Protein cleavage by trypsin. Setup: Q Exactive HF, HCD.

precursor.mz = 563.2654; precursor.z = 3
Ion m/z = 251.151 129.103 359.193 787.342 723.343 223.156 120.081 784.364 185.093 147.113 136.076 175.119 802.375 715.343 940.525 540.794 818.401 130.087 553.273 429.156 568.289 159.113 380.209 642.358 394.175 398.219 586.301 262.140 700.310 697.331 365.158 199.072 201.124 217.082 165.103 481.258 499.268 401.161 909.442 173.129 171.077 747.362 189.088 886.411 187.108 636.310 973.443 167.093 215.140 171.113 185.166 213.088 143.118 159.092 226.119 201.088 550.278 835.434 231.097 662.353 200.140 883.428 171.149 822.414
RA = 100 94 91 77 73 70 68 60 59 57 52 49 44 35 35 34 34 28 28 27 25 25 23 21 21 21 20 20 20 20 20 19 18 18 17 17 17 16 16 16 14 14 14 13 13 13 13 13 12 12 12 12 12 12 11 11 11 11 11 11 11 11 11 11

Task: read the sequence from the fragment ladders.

The neutral mass is 1686.774 Da for the 3+ precursor at m/z 563.2654.

y series, C-terminal residue first, counted from water plus a proton (19.018):
y1 147.113: +128.095 = K
y2 262.140: +115.027 = D
y3 359.193: +97.053 = P
y5 553.273: +194.080 = perhaps G + H (order unknown)
y6 700.310: +147.037 = M(+15.99)
y7 787.342: +87.032 = S
y8 886.411: +99.069 = V
y9 973.443: +87.032 = S
From the last y ion up to MH+: 714.34 = a gap, left open

b series (read from the N-terminus; start 1.007, a proton):
b2 251.151: +250.144 = perhaps H + L/I (order unknown)
b3 398.219: +147.068 = F
b4 499.268: +101.049 = T
b5 586.301: +87.033 = S
b6 715.343: +129.042 = E
b7 802.375: +87.032 = S

These singly charged ions give only part of the sequence: [250.144 Da]FTSESVSM[+15.9949][194.080 Da]PDK.

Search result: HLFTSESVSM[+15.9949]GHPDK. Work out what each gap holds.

HL accounts for the 250.144 gap (calc. 250.143).
GH accounts for the 194.080 gap (calc. 194.080).
Its calculated mass is 1686.767 Da, and the precursor gives 1686.774.

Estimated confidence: 99%
Matched peaks: 147.11 = y1 +K, 262.14 = y2 +D, 359.19 = y3 +P, 553.27 = y5 +GH, 700.31 = y6 +M[+15.9949], 787.34 = y7 +S, 394.18 = y7^2, 886.41 = y8 +V, 973.44 = y9 +S, 251.15 = b2 +HL, 398.22 = b3 +F, 499.27 = b4 +T, 586.30 = b5 +S, 715.34 = b6 +E, 802.38 = b7 +S, 129.10 = y1-H2O, 130.09 = y1-NH3, 636.31 = y6-CH4SO, 723.34 = y7-CH4SO, 822.41 = y8-CH4SO, 909.44 = y9-CH4SO, 380.21 = b3-H2O, 481.26 = b4-H2O, 568.29 = b5-H2O, 697.33 = b6-H2O, 784.36 = b7-H2O, 883.43 = b8-H2O, 223.16 = a2, 159.11 = internal SV-CO, 171.08 = internal TS-H2O, 185.09 = internal PD-CO, 187.11 = internal SV, 189.09 = internal TS, 199.07 = internal SE-H2O, 213.09 = internal PD, 217.08 = internal SE, 429.16 = internal SM[+15.9949]GH, 120.08 = F immonium